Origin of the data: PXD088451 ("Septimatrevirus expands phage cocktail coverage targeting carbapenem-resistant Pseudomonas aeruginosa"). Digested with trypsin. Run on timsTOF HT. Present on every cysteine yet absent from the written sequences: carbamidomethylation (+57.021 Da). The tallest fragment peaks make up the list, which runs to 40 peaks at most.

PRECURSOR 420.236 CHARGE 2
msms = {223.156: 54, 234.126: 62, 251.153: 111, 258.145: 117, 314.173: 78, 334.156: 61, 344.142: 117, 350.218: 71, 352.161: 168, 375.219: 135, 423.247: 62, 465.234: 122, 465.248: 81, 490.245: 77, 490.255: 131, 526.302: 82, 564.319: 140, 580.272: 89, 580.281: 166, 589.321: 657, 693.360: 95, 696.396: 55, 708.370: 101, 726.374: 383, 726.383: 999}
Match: IHVDVEK
Match probability: 0.99
Modified residues: none
Calculated monoisotopic mass: 838.4549 Da
Explained intensity: 55%
Bond coverage: 6 of 6
Protein match: Uncharacterized protein (A0A6M4B9T0)
Measured neutral mass: 838.457 Da
Matched peaks:
375.219: y3
490.255: y4
589.321: y5
726.374: y6
251.153: b2
350.218: b3
465.248: b4
564.319: b5
693.360: b6
258.145: y2-H2O
708.370: y6-H2O
223.156: a2
314.173: internal VDV
352.161: internal HVD